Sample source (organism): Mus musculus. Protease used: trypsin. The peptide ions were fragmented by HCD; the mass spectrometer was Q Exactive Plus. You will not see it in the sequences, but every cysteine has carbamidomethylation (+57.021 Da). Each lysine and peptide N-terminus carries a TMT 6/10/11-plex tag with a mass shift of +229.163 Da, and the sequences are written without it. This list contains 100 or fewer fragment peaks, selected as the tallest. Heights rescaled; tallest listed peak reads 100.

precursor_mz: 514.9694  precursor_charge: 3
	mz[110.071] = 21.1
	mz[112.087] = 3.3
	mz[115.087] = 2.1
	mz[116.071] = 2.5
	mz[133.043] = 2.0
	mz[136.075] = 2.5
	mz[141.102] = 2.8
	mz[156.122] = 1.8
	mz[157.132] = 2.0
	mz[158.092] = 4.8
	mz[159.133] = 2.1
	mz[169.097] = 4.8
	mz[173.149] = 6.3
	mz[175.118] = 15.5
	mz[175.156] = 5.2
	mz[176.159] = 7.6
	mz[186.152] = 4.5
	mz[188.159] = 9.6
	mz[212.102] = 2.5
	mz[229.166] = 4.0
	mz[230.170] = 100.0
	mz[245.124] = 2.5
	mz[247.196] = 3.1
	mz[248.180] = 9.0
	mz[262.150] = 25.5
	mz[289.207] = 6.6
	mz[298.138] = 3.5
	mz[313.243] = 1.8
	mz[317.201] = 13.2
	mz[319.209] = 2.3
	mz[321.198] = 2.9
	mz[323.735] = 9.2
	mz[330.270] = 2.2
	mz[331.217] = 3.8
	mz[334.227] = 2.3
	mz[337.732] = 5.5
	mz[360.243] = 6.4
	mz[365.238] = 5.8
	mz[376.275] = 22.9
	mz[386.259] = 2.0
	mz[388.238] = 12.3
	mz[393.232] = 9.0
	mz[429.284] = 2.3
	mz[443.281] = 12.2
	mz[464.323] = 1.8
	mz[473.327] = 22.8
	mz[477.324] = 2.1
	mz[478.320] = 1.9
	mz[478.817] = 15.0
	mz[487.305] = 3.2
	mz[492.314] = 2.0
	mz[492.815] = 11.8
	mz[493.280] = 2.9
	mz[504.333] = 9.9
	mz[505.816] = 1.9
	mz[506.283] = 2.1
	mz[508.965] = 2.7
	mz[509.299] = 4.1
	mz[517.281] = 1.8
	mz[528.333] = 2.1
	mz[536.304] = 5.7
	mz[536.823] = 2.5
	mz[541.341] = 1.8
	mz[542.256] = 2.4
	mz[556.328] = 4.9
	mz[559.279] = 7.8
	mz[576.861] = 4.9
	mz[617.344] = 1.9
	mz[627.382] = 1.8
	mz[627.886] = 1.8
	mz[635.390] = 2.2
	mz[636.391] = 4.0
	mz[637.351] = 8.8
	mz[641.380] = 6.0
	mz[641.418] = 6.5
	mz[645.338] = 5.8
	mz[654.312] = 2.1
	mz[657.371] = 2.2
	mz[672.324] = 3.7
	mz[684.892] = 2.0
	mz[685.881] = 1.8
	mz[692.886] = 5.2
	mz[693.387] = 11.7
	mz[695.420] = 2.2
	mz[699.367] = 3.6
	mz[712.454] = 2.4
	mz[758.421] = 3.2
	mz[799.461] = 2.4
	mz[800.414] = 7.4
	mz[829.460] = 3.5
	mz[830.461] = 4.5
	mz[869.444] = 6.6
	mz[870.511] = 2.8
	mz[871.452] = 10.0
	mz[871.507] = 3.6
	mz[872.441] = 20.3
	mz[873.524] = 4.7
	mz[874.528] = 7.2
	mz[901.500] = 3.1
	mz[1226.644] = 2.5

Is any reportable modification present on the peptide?
No, there is none to report.

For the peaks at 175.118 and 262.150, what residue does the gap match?
Gap of 87.032 observed, consistent with residue mass 87.032 for serine (S).

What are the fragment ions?
175.118 → y1 +R
262.150 → y2 +S
559.279 → y5 +PAE
869.444 → y8 +PNV
317.201 → b1 +S
337.732 → b2++ +K
386.259 → b3++ +P
443.281 → b4++ +N
492.815 → b5++ +V
541.341 → b6++ +P
576.861 → b7++ +A
641.380 → b8++ +E
684.892 → b9++ +S
158.092 → y1-NH3
245.124 → y2-NH3
542.256 → y5-NH3
289.207 → a1
508.965 → parent-H2O+++
509.299 → parent-NH3+++
298.138 → int. PAE
112.087 → immonium R-NH3
230.170 → intact tag

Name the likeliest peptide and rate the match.
SKPNVPAESR
Estimated confidence: 99%

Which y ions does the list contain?
y1, y2, y5 and y8.

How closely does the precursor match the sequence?
Calculation gives m/z 514.9717, hence an error of -4.4 ppm.